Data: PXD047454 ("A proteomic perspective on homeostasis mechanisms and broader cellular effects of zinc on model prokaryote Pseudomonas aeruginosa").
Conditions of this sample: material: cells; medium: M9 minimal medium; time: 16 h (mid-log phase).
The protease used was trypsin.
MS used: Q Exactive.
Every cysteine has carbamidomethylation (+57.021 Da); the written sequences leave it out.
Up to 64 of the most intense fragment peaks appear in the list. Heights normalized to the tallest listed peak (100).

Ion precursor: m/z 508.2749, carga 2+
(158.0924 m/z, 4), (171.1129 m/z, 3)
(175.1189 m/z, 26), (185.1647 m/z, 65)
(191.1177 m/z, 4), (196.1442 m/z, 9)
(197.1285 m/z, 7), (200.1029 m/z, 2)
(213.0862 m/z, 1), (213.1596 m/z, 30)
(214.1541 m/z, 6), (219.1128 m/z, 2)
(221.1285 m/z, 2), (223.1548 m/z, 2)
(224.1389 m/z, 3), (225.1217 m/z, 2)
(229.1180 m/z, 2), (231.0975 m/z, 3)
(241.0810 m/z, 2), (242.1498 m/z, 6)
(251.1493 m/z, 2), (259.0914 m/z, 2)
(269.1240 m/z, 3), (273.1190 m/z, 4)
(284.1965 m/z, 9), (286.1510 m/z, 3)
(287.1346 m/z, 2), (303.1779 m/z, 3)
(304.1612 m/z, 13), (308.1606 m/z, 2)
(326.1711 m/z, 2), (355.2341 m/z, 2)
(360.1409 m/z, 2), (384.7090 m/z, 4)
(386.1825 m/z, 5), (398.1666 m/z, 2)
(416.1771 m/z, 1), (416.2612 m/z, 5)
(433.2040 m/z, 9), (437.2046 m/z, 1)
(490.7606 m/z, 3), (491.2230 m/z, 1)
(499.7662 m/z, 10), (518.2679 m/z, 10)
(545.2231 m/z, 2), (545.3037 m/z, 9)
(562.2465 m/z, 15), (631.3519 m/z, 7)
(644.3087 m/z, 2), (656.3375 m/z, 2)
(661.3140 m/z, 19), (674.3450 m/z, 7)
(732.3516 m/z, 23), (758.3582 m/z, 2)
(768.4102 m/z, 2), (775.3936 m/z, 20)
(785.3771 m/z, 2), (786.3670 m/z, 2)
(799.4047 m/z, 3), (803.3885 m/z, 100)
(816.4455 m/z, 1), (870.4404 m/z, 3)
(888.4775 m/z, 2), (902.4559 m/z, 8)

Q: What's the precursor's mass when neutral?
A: Computed: 1014.535 Da. Method: (m/z − 1.00728) × 2.

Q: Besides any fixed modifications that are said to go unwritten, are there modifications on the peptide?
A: No.

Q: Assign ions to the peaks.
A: y1 +R = 175.1189, y2 +E = 304.1612, y3 +E = 433.2040, y4 +E = 562.2465, y5 +V = 661.3140, y6 +A = 732.3516, y7 +A = 803.3885, y8 +V = 902.4559, b2 +LV = 213.1596, b3 +A = 284.1965, b4 +A = 355.2341, y1-NH3 = 158.0924, y2-H2O = 286.1510, y2-NH3 = 287.1346, y3-NH3 = 416.1771, y4-NH3 = 545.2231, y7-H2O = 785.3771, y7-NH3 = 786.3670, a2 = 185.1647, prec-NH3(2+) = 499.7662, VA internal = 171.1129, VE internal = 229.1180, EE-CO internal = 231.0975, EE-H2O internal = 241.0810, VAA internal = 242.1498, EE internal = 259.0914

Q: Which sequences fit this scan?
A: LVAAVEEER
Confidence: very high, 99%